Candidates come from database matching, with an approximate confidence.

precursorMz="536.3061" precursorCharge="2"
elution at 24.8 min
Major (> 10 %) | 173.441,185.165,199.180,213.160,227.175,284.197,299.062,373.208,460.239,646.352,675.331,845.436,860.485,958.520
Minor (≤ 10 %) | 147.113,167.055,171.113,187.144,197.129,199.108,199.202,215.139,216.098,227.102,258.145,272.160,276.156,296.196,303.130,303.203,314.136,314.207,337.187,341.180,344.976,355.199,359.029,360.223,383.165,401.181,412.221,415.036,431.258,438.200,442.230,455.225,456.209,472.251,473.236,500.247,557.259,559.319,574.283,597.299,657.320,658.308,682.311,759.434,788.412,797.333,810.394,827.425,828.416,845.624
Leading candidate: IIGLTNSPEK (near certain, 99%)
Molecular formula: C47H82N12O16; Monoisotopic mass: 1070.5972 Da; Share of listed intensity explained: 66%; Bond coverage: 9 of 9; Protein match: Putative pyruvate, phosphate dikinase regulatory protein (CD630_24110, Q181Z6); Protein positions: 195-204; Organism: Clostridioides difficile; Observed mass: 1070.598 Da; Residues whose order the peaks leave open: none
Explained peaks: 147.113 [y1]; 171.113 [IG internal]; 187.144 [LT-CO internal]; 197.129 [LT-H2O internal]; 199.108 [PE-CO internal]; 199.180 [a2]; 215.139 [LT internal]; 216.098 [TN internal]; 227.102 [PE internal]; 227.175 [b2]; 258.145 [y2-H2O]; 272.160 [GLT internal]; 276.156 [y2]; 284.197 [b3]; 303.130 [TNS internal]; 314.136 [SPE internal]; 355.199 [y3-H2O]; 373.208 [y3]; 442.230 [y4-H2O]; 460.239 [y4]; 557.259 [y5-NH3]; 574.283 [y5]; 657.320 [y6-H2O]; 658.308 [y6-NH3]; 675.331 [y6]; 788.412 [y7]; 827.425 [y8-H2O]; 828.416 [y8-NH3]; 845.436 [y8]; 958.520 [y9]

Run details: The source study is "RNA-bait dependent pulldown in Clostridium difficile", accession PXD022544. In terms of species, the sample is from Clostridioides difficile 630. Recorded for this sample: strain: 630; material: cell lysate; extract: RNA-bait pull-down eluate (streptavidin beads). Digestion: trypsin. Tandem mass spectra were obtained on Orbitrap Fusion by means of HCD fragmentation.